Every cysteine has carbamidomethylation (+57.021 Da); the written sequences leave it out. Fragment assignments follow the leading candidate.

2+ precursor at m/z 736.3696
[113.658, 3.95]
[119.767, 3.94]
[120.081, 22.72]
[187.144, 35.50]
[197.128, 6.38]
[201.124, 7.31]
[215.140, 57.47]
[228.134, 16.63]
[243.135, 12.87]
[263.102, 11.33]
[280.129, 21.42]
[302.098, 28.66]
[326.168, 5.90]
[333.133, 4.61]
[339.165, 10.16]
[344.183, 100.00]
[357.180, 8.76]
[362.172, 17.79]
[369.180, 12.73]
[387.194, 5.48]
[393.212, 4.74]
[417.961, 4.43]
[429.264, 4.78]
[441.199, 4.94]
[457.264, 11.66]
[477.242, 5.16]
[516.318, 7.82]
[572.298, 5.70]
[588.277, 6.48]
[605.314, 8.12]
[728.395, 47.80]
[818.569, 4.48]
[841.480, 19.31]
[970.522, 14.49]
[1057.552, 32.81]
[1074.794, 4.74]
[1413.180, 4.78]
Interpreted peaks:
516.318  y4
728.395  y6
841.480  y7
970.522  y8
1057.552  y9
302.098  b3
Call: ADDLSELPDVLER [very high]
Chemical formula: C62H102N16O25
Calculated monoisotopic mass: 1470.7202 Da
Mass error: +3.0 ppm
Explained intensity: 26%
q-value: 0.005
From protein: Prolyl endopeptidase isoform X1 (LOC101886774, A0AC58I1G7)
Residues: 157-169
Species: Danio rerio
Residues the ladder does not order: A1-D3, P8-D9, V10-R13

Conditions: The sample derives from Danio rerio. Tissue lysis in NP-40 buffer, reduction/alkylation, protein aggregation capture on magnetic beads, trypsin/LysC digestion, C18 desalting; nanoLC 50 cm C18, 195 min gradient, Orbitrap Exploris 480 DDA Top15 HCD. The sample: material: gut; genotype: wild type. The proteins underwent trypsin digestion. The mass spectrometer used was Orbitrap Exploris 480, with HCD as the fragmentation method.